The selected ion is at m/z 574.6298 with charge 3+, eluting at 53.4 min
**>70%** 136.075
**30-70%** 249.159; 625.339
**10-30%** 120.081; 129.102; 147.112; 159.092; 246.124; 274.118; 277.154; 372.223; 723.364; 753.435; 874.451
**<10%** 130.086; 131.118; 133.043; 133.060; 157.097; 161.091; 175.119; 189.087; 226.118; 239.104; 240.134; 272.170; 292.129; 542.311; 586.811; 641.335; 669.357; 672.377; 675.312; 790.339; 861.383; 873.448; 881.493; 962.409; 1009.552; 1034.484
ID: YLSWYQQKPGQAPR
Chance of being right: 0.99
Modified residues: none
Elemental formula: C80H116N22O21
Monoisotopic mass: 1720.8685 Da
Matched intensity: 61%
Bonds covered: 8 of 13
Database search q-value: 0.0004
Protein match: Immunoglobulin kappa variable 3D-7 (IGKV3D-7, A0A0C4DH55)
Location: 56-69
Protein's organism: Homo sapiens
Residues whose order the peaks leave open: Y1-L2, S3-W4, P9-A12
Assignments:
imm Y	136.08
imm W	159.09
y1	175.12
int(SW-CO)	246.12
a2	249.16
y2	272.17
int(SW)	274.12
b2	277.15
int(YQ)	292.13
y10²⁺	586.81
y6	625.34
y12²⁺	723.36
y7	753.44
y8	881.49
y9	1009.55

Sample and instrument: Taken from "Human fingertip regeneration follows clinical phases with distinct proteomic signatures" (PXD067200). Species of origin: Homo sapiens. Sample conditions: material: wound fluid; clinical group: fingertip amputation wound; treatment: silicone finger cap. Peptides were generated by digestion with trypsin. The experiment used Q Exactive HF as its mass spectrometer.